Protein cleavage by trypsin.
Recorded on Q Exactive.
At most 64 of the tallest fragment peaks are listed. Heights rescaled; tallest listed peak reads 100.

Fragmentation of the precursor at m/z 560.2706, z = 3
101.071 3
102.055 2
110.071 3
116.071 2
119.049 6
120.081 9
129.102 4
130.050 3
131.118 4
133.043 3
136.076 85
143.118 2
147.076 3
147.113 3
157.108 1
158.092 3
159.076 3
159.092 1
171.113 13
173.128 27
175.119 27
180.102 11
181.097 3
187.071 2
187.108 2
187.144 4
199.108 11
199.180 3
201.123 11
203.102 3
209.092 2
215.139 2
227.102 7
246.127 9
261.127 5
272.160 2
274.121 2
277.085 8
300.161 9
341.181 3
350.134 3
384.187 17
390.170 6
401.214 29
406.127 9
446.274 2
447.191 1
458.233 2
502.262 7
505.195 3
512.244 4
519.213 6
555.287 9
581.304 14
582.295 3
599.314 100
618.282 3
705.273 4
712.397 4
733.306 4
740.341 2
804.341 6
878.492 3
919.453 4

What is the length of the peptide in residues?
14 residues.

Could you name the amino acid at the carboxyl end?
Arginine, written R.

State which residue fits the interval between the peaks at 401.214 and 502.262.
Between the peaks lies a gap of 101.048, matching threonine (T), for which the residue mass is 101.048.

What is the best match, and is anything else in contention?
LM(+15.99)EEVDAYIPTPER - firm

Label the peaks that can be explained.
{"y1": 175.119, "y3": 401.214, "y4": 502.262, "y5": 599.314, "y5++": 300.161, "y6": 712.397, "b2": 261.127, "b3": 390.170, "b4": 519.213, "b5": 618.282, "b6": 733.306, "b7": 804.341, "y1-H2O": 157.108, "y1-NH3": 158.092, "y3-NH3": 384.187, "y5-H2O": 581.304, "b7-CH4SO": 740.341, "internal-DA-CO": 159.076, "internal-PT-CO": 171.113, "internal-PT-H2O": 181.097, "internal-DA": 187.071, "internal-PT": 199.108, "internal-PE-H2O": 209.092, "internal-PE": 227.102, "internal-M(+15.99)E": 277.085, "internal-DAY": 350.134, "internal-M(+15.99)EE": 406.127, "internal-M(+15.99)EEV": 505.195, "E immonium": 102.055, "Y immonium": 136.076}

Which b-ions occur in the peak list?
b2, b3, b4, b5, b6 and b7.